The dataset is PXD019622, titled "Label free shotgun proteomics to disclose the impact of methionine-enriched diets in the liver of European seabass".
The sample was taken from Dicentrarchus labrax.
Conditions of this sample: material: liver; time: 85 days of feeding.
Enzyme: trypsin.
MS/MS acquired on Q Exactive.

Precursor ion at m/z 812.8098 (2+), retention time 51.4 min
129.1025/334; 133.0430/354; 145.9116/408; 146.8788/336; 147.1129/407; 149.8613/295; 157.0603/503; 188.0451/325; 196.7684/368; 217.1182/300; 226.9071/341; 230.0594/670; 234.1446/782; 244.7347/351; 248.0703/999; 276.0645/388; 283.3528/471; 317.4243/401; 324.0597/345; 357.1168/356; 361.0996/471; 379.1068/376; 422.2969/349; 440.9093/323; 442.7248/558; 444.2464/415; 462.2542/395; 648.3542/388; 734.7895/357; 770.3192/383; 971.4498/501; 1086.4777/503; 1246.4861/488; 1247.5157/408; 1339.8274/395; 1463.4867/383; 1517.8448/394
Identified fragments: y1 +K 147.1129, y2 +S 234.1446, y4 +EV 462.2542, y6 +SV 648.3542, y8 +YC[+57.0215] 971.4498, y9 +D 1086.4777, b2 +C[+57.0215]S 248.0703, b3 +M 379.1068, y1-H2O 129.1025, y2-NH3 217.1182, y4-H2O 444.2464, b2-H2O 230.0594, b3-H2O 361.0996, a1 133.0430, internal C[+57.0215]D 276.0645
Possible sequences:
1. C[+57.0215]SMC[+57.0215]DYC[+57.0215]SVEVSK [0.99]
Modifications: carbamidomethylation on C1, carbamidomethylation on C4 and carbamidomethylation on C7
Calculated monoisotopic mass: 1623.6037 Da
Intensity explained: 46%
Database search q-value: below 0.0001
Residues the ladder does not order: C1-S2, Y6-C7, S8-V9, E10-V11